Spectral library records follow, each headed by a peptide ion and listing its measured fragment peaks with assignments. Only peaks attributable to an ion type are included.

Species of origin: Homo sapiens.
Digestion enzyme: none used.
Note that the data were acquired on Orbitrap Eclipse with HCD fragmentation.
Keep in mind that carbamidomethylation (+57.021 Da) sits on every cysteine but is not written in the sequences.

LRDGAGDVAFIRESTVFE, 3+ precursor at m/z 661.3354
120.08/676 "immonium F"
130.05/80 "y1-H2O"
148.06/306 "y1"
253.16/58 "b2-NH3"
295.13/572 "y2"
385.22/47 "b3"
599.81/69 "y10^2+"
636.34/65 "b12^2+"
685.33/292 "b7"
735.38/46 "b14-H2O^2+"
744.38/88 "b14^2+"
784.39/96 "b8"
785.90/176 "b15-H2O^2+"
786.41/196 "b15-NH3^2+"
794.91/300 "b15^2+"
835.45/102 "b16-H2O^2+"
835.93/67 "b16-NH3^2+"
844.44/999 "b16^2+"
855.43/86 "b9"
867.43/40 "y7"
917.98/411 "b17^2+"
1002.49/83 "b10"
1127.57/40 "y9"
How sure: very high